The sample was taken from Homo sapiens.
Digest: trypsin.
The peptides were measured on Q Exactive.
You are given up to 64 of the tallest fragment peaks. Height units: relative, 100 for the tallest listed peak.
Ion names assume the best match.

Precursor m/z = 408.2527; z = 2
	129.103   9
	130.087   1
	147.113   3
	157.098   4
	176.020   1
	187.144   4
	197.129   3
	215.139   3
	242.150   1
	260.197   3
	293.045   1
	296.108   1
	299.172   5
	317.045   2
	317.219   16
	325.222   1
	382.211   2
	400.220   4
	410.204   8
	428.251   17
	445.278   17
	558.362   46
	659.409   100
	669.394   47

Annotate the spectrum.
y1 +K: 147.113
y2 +L: 260.197
y3 +G: 317.219
y4 +Q: 445.278
y5 +I: 558.362
y6 +T: 659.409
b1 +[Carbamyl]-L: 157.098
b6: 669.394
y1-NH3: 130.087
y4-NH3: 428.251
a1: 129.103
TI-CO internal: 187.144
TI-H2O internal: 197.129
TI internal: 215.139
IQ internal: 242.150
IQG internal: 299.172
TIQG internal: 400.220

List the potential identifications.
[Carbamyl]-LTIQGLK [good, 85%]; alternatively other [speculative, 15%]

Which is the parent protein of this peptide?
Aconitate hydratase, mitochondrial (ACO2, Q99798), residues 724 to 730 (not unique: other genes encoding it, 1).

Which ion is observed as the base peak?
The ion at m/z 659.409 is y6, corresponding to the last 6 residues (TIQGLK), charge 1+.

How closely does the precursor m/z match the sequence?
m/z calculated: 408.2529. Resulting error: -0.5 ppm.

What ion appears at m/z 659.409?
The peak at m/z 659.409 is assigned to y6, which represents the last 6 residues (TIQGLK), charge 1+.